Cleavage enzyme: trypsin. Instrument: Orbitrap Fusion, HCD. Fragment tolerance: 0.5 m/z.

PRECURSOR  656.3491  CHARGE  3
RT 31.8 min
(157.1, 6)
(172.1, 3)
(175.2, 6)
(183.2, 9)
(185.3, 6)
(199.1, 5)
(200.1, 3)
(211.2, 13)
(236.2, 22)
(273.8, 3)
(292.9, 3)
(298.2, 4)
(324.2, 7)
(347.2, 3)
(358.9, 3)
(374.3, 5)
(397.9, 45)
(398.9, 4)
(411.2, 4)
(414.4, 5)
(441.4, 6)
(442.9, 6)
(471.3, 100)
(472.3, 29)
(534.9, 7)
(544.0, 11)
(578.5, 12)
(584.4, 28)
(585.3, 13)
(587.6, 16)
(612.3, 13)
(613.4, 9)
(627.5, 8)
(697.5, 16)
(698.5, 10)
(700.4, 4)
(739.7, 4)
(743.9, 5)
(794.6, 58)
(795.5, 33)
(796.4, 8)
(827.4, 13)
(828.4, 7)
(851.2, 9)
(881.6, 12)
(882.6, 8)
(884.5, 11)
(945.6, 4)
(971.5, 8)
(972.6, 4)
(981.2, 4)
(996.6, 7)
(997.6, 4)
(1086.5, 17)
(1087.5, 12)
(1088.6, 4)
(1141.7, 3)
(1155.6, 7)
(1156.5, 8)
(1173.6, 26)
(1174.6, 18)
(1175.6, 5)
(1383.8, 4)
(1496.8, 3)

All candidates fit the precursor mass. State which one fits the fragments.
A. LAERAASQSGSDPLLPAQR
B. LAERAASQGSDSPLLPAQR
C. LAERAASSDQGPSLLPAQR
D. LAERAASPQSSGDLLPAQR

Option B, LAERAASQGSDSPLLPAQR. Looking at matched b and y ions, we get 19 for A, 25 for B, 16 for C and 16 for D.

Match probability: 99%
Fragment matches: {"471.3": "y4", "794.6": "y7", "397.9": "y7^2", "795.5": "y7 isotope", "472.3": "y4 isotope", "584.4": "y5", "1173.6": "b12", "1174.6": "b12 isotope", "1086.5": "b11", "587.6": "b12^2", "697.5": "y6", "585.3": "y5 isotope", "827.4": "b8 or y16^2", "612.3": "b6", "881.6": "y8", "1087.5": "b11 isotope", "578.5": "b12-18^2", "544.0": "b11^2", "884.5": "b9", "971.5": "b10", "882.6": "y8 isotope", "1156.5": "b12-17", "1155.6": "b12-18", "534.9": "b11-18^2", "996.6": "y9", "185.3": "b2", "441.4": "y8^2", "175.2": "y1", "442.9": "b9^2", "374.3": "y3", "414.4": "b8^2", "997.6": "y9 isotope", "1383.8": "b14", "972.6": "b10 isotope", "292.9": "y5^2", "1496.8": "b15"}